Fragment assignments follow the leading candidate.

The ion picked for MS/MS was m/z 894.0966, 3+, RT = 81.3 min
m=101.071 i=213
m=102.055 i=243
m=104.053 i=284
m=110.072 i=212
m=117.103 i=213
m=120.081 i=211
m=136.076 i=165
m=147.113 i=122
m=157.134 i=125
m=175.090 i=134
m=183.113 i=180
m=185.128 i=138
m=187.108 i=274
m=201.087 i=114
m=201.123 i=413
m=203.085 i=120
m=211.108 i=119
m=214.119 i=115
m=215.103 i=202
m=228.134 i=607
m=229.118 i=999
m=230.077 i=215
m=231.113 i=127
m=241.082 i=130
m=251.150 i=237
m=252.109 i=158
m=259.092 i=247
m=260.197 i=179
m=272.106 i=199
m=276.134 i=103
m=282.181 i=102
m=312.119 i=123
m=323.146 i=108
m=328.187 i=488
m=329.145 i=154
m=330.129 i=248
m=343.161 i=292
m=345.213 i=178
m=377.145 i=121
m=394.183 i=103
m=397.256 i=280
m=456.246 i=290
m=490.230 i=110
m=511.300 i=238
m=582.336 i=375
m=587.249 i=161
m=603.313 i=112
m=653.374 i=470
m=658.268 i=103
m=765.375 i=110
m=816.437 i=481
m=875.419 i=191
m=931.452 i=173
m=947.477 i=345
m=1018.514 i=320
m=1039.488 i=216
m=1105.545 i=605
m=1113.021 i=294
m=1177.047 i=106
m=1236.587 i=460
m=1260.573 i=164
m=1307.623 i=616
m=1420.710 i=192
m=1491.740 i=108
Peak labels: 147.113 y1 +K, 260.197 y2 +L, 397.256 y3 +H, 511.300 y4 +N, 582.336 y5 +A, 653.374 y6 +A, 816.437 y7 +Y, 947.477 y8 +M, 1018.514 y9 +A, 1105.545 y10 +S, 1236.587 y11 +M, 1307.623 y12 +A, 1420.710 y13 +I, 1491.740 y14 +A, 875.419 y16++ +EE, 1039.488 y19++ +DNV, 1113.021 y20++ +F, 1177.047 y21++ +Q, 229.118 b2 +LD, 328.187 b3 +V, 456.246 b4 +Q, 603.313 b5 +F, 931.452 b8 +DNV, 1260.573 b11 +EEA, 211.108 b2-H2O, 201.123 a2, 157.134 internal AI-CO, 175.090 internal AM-CO, 185.128 internal AI, 187.108 internal DV-CO, 201.087 internal EA, 203.085 internal AM, 214.119 internal NV, 215.103 internal DV, 228.134 internal VQ, 230.077 internal DN, 241.082 internal EE-H2O, 251.150 internal HL, 252.109 internal NH, 259.092 internal EE, 276.134 internal QF, 312.119 internal EEA-H2O, 323.146 internal ANH, 329.145 internal DNV, 330.129 internal EEA, 343.161 internal DVQ, 377.145 internal FDN, 394.183 internal AANH, 490.230 internal DVQF, 101.071 Q immonium, 102.055 E immonium, 104.053 M immonium, 110.072 H immonium, 120.081 F immonium, 136.076 Y immonium
Top hit: LDVQFDNVEEAIAMSAMYAANHLK
Estimated confidence: high
Precursor error: +0.3 ppm; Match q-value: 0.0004; Measured neutral mass: 2679.268 Da; Residues whose order the peaks leave open: L1-D2, D6-V8

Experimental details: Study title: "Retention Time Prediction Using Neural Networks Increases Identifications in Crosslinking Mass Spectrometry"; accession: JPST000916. Source organism: Escherichia coli. Sample details: strain: K-12 BW25113; material: cell lysate (soluble high molecular weight proteome); treatment: crosslinked with disuccinimidyl suberate; extract: SEC fractions pooled, SCX and hSAX fractionation; fraction: SCX 18, hSAX 10. Cleaved with trypsin. The peptides were measured on Q Exactive.